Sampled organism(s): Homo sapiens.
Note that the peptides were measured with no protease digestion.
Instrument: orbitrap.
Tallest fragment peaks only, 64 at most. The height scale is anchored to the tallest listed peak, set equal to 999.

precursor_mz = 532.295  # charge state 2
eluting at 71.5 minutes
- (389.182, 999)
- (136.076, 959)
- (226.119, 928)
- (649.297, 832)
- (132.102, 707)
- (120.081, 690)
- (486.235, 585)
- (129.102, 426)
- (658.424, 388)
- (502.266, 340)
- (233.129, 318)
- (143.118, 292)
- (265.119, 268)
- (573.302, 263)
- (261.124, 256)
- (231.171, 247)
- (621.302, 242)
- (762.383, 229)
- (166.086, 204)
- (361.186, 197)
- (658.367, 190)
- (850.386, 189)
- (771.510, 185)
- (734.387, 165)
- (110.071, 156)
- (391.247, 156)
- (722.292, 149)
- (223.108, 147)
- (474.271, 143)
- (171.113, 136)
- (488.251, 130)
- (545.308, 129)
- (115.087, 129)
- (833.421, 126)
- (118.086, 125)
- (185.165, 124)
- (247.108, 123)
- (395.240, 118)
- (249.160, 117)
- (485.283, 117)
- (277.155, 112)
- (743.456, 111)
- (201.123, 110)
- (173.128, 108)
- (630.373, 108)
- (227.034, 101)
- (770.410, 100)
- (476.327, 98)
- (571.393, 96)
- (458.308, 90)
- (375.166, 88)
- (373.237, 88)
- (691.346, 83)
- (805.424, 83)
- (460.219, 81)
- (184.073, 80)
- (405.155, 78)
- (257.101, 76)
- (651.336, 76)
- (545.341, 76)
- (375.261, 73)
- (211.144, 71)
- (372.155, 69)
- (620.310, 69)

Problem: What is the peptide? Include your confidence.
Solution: PYPQYLAVI
How sure: 98%

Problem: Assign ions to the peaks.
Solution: y1 (132.10), y2 (231.17), b2 (261.12), b4 (486.24), b5 (649.30), b6 (762.38), b7 (833.42), a2 (233.13), a5 (621.30), a6 (734.39), a7 (805.42), internal YPQ (389.18), internal PQYL (502.27), internal PQYLA (573.30), Imm-Y (136.08)
Looks chimeric with: EYLSLVARL (2+), giving y4 (458.31), y5 (571.39), y6 (658.42), y7 (771.51)